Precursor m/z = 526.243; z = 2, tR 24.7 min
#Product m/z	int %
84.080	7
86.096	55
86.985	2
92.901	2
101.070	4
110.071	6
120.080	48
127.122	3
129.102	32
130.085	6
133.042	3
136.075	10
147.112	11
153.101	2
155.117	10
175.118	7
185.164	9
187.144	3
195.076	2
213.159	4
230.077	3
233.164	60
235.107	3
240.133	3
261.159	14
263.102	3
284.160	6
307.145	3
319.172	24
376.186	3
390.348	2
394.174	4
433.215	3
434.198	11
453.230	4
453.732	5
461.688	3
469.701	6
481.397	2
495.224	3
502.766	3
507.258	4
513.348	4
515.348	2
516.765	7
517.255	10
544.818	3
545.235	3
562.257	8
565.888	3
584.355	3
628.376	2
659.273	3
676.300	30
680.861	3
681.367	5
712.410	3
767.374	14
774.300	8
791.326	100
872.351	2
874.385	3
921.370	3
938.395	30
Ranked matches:
1) LFDNQDGSR, 99%
PTMs: none
Molecular formula: C43H66N14O17
Theoretical neutral mass: 1050.4730 Da
Intensity explained: 66%
Peak annotations: immonium L/I at 86.096, immonium Q at 101.070, immonium F at 120.080, y1 at 175.118, DN internal at 230.077, a2 at 233.164, FD-CO internal at 235.107, b2 at 261.159, FD internal at 263.102, y3 at 319.172, b3 at 376.186, y4 at 434.198, y8^2+ at 469.701, y5-NH3 at 545.235, y5 at 562.257, y6-NH3 at 659.273, y6 at 676.300, y7-NH3 at 774.300, y7 at 791.326, y8-NH3 at 921.370, y8 at 938.395

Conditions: organism=Prevotella intermedia ATCC 25611 = DSM 20706. Sample conditions: strain: ATCC 25611. The peptides come from proteins digested with trypsin. Spectra were acquired on Orbitrap Fusion Lumos.